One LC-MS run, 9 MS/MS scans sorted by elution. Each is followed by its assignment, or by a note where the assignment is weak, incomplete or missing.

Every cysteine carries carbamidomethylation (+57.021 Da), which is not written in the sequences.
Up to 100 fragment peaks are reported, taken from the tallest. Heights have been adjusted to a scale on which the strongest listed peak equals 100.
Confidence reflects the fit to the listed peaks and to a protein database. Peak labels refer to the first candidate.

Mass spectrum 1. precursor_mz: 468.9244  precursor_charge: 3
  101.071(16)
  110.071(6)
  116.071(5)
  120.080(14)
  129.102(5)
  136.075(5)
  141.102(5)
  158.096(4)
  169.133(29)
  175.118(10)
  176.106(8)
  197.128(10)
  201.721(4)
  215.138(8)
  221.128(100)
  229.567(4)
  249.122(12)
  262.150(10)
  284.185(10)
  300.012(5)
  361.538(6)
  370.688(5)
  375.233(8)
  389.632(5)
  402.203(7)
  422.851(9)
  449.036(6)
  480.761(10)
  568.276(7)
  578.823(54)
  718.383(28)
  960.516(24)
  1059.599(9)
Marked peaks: 175.118 [y1 +R] | 262.150 [y2 +S] | 375.233 [y3 +L] | 718.383 [y6 +SQQ] | 960.516 [y7 +K[+114.0429]] | 480.761 [y7 2+] | 578.823 [y9 2+ +PV] | 249.122 [b2 +TF] | 221.128 [a2] | 169.133 [internal PV-CO] | 197.128 [internal PV] | 101.071 [imm. Q] | 120.080 [imm. F]
Call: TFPVK[+114.0429]SQQLSR
Estimated confidence: very high, 99%
Not ruled out: none
Mass error: -0.5 ppm
Intensity explained: 73%
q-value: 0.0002

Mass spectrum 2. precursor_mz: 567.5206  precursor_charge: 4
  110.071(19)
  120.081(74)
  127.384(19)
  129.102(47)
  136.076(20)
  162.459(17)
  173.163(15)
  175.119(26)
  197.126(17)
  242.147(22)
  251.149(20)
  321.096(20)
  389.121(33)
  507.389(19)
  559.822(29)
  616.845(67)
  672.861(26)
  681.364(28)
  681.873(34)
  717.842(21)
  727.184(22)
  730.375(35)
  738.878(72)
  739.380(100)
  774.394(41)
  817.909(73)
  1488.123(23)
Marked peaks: 175.119 [y1 +R] | 559.822 [y8 2+] | 616.845 [y9 2+ +N] | 681.364 [y10 2+ +E] | 738.878 [y11 2+ +D] | 774.394 [y12 2+ +A] | 817.909 [y13 2+ +S] | 389.121 [b3 +NNC] | 120.081 [imm. F] | 136.076 [imm. Y] | 739.380 [y11 2+ 13C]
Call: NNCPFSADENYRPLAK[+114.0429]TR
Estimated confidence: high, 90%
Not ruled out: none
Mass error: -0.7 ppm
Intensity explained: 60%
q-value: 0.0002

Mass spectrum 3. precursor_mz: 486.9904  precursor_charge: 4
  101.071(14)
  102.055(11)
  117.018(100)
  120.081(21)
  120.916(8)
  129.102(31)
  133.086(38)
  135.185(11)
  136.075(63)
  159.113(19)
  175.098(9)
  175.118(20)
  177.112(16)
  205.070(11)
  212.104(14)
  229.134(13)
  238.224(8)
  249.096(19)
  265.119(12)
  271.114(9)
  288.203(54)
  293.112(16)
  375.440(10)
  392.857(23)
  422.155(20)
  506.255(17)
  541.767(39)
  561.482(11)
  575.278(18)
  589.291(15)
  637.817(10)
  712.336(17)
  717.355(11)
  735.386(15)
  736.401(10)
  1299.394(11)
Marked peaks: 175.118 [y1 +R] | 288.203 [y2 +L] | 575.278 [y5 +GDD] | 712.336 [y6 +H] | 506.255 [y8 2+ +GK[+114.0429]] | 541.767 [y9 2+ +A] | 293.112 [b2 +YE] | 422.155 [b3 +E] | 265.119 [a2] | 101.071 [imm. Q] | 102.055 [imm. E] | 136.075 [imm. Y]
Call: YEELQSLAGK[+114.0429]HGDDLR
Estimated confidence: very high, 99%
Not ruled out: none
Mass error: -0.6 ppm
Intensity explained: 41%
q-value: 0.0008

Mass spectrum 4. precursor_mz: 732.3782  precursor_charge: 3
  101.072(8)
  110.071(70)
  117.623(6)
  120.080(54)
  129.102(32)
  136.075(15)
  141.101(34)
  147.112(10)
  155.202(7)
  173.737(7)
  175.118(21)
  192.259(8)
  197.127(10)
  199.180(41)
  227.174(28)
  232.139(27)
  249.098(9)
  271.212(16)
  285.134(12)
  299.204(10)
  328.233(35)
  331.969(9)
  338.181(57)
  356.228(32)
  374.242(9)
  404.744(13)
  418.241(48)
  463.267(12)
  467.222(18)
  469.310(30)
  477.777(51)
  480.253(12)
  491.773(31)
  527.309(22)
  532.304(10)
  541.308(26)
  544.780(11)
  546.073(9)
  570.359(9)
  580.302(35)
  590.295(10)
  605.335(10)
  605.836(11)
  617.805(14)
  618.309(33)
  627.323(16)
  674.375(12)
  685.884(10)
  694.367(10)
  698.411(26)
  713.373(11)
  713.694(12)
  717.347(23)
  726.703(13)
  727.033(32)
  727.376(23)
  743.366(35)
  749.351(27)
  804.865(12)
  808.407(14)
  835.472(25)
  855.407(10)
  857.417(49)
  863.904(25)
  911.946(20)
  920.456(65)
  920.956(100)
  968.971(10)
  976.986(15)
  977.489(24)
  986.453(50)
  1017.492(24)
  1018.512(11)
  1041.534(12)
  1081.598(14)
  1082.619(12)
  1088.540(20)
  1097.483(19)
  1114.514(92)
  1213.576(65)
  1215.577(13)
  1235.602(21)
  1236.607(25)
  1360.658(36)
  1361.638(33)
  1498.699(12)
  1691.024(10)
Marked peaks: 175.118 [y1 +R] | 338.181 [y2 +Y] | 467.222 [y3 +E] | 580.302 [y4 +L] | 743.366 [y5 +Y] | 857.417 [y6 +N] | 986.453 [y7 +E] | 1114.514 [y8 +Q] | 1213.576 [y9 +V] | 1360.658 [y10 +F] | 749.351 [y11 2+ +H] | 863.904 [y13 2+ +TQ] | 920.456 [y14 2+ +L] | 976.986 [y15 2+ +L] | 356.228 [b2 +K[+114.0429]L] | 469.310 [b3 +L] | 570.359 [b4 +T] | 698.411 [b5 +Q] | 835.472 [b6 +H] | 418.241 [b6 2+] | 491.773 [b7 2+ +F] | 1081.598 [b8 +V] | 541.308 [b8 2+] | 605.335 [b9 2+ +Q] | 808.407 [b12 2+ +ENY] | 1097.483 [y8-NH3] | 804.865 [y12-NH3 2+] | 855.407 [y13-NH3 2+] | 911.946 [y14-NH3 2+] | 532.304 [b8-H2O 2+] | 920.956 [b14-NH3 2+] | 328.233 [a2] | 726.703 [precursor-NH3 3+] | 199.180 [internal LL-CO] | 227.174 [internal LL] | 285.134 [internal HF] | 480.253 [internal LTQH] | 101.072 [imm. Q] | 110.071 [imm. H] | 120.080 [imm. F] | 136.075 [imm. Y] | 605.836 [b9 2+ 13C] | 727.033 [precursor-NH3 3+ 13C] | 977.489 [y15 2+ 13C]
Call: K[+114.0429]LLTQHFVQENYLEYR
Estimated confidence: very high, 99%
Not ruled out: none
Mass error: -2.0 ppm
Intensity explained: 67%
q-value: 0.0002

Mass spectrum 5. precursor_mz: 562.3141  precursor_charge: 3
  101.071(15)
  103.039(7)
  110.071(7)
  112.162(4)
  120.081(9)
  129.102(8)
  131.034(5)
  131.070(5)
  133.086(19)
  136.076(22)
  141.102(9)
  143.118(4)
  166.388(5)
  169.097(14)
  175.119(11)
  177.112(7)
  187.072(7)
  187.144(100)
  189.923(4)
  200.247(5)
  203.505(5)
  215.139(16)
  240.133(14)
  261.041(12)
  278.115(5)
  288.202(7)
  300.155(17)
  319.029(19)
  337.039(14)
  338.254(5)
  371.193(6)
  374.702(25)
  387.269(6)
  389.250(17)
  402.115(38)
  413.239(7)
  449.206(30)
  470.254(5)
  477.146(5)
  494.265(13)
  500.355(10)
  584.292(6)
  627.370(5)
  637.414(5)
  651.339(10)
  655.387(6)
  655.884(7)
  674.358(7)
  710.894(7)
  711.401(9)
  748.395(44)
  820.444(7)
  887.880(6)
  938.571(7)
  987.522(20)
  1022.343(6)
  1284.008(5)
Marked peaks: 389.250 [y2 +K[+114.0429]K] | 651.339 [y4 +FD] | 748.395 [y5 +P] | 374.702 [y5 2+] | 987.522 [y8 +PAA] | 494.265 [y8 2+] | 215.139 [b2 +TI] | 627.370 [b6] | 129.102 [y1-H2O] | 187.144 [a2] | 240.133 [internal APA] | 300.155 [internal IGE] | 413.239 [internal IGEL] | 120.081 [imm. F]
Call: TIGELLAPAAPFDK[+114.0429]K
Estimated confidence: moderate, 70%
Not ruled out: TIGELLAPAAPFDKK[+114.0429], very low, 20%
Same sequence; the site is what is uncertain.

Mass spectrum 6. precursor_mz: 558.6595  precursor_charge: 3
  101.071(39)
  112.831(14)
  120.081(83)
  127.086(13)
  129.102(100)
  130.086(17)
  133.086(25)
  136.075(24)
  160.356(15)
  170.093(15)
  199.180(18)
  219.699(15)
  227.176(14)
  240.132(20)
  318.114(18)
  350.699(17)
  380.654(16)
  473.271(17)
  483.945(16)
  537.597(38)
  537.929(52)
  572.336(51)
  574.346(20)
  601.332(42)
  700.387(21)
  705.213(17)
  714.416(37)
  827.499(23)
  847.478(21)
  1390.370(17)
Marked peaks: 601.332 [y4] | 714.416 [y5 +L] | 827.499 [y6 +L] | 473.271 [b5] | 572.336 [b6 +V] | 700.387 [b7 +Q] | 350.699 [b7 2+] | 847.478 [b8 +F] | 129.102 [y1-H2O] | 130.086 [y1-NH3] | 199.180 [internal LL-CO] | 227.176 [internal LL] | 101.071 [imm. Q] | 120.081 [imm. F] | 136.075 [imm. Y]
Call: KSGSLVQFLLYKYK
Estimated confidence: high, 90%
Not ruled out: none
Mass error: +0.9 ppm
Intensity explained: 63%
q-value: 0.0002

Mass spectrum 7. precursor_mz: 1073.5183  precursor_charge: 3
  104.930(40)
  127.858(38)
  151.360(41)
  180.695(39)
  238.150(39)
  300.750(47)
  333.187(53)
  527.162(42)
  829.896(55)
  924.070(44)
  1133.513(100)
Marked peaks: 333.187 [y2 +WK] | 1133.513 [y9] | 829.896 [b13 2+]
Call: LM[+15.9949]YQELK[+114.0429]VPAEEPANELPM[+15.9949]NEIEAWK
Estimated confidence: low, 60%
Not ruled out: anything else, low, 40%

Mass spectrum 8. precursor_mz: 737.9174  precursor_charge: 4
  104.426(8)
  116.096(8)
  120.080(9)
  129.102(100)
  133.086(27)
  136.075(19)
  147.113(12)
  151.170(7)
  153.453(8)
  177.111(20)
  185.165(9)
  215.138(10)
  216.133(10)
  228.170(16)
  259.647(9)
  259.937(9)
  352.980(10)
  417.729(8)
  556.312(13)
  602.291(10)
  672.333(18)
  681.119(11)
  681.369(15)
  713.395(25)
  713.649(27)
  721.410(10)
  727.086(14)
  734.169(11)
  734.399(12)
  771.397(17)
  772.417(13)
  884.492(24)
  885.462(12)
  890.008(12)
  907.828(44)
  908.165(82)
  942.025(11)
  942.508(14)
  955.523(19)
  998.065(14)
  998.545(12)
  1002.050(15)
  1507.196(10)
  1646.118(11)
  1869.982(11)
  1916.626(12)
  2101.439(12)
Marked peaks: 147.113 [y1 +K] | 672.333 [y5] | 771.397 [y6 +V] | 884.492 [y7 +L] | 955.523 [y8 +A] | 907.828 [y25 3+] | 228.170 [b2 +VK] | 417.729 [b9 2+] | 890.008 [b17 2+] | 129.102 [y1-H2O] | 259.647 [b6-H2O 2+] | 136.075 [imm. Y] | 908.165 [y25 3+ 13C]
Call: VKGGGHVAQIYAIRQSISKALVAYYQK
Estimated confidence: high, 90%
Not ruled out: none
Mass error: +0.3 ppm
Intensity explained: 47%
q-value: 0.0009

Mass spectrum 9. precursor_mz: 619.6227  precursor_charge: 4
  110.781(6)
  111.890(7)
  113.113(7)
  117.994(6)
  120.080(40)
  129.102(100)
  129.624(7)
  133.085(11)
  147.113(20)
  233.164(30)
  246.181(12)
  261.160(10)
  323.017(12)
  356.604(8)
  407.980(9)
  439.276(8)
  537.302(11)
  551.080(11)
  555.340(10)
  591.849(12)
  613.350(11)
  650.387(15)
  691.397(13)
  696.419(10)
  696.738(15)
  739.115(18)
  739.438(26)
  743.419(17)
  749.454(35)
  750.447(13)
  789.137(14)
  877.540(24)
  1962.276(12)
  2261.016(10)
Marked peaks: 147.113 [y1 +K] | 246.181 [y2 +V] | 537.302 [y5 +SGF] | 650.387 [y6 +I] | 749.454 [y7 +V] | 877.540 [y8 +K] | 439.276 [y8 2+] | 696.419 [y20 3+] | 739.115 [y21 3+ +K] | 261.160 [b2 +LF] | 743.419 [b14 2+] | 129.102 [y1-H2O] | 233.164 [a2] | 120.080 [imm. F]
Call: LFKQDKLGQASLGVIKVISGFVK
Estimated confidence: high, 90%
Not ruled out: none
Mass error: -0.3 ppm
Intensity explained: 61%
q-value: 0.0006

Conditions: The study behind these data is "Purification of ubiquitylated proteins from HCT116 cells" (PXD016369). The biological material was derived from Homo sapiens. Sample details: strain: HCT116; material: cells; health: colon carcinoma; treatment: untreated; dose: 0 M; time: 0 min; extract: di-Gly peptide enrichment of TUBE-captured ubiquitylated proteins. Protein digestion was performed with trypsin. Acquired on Q Exactive.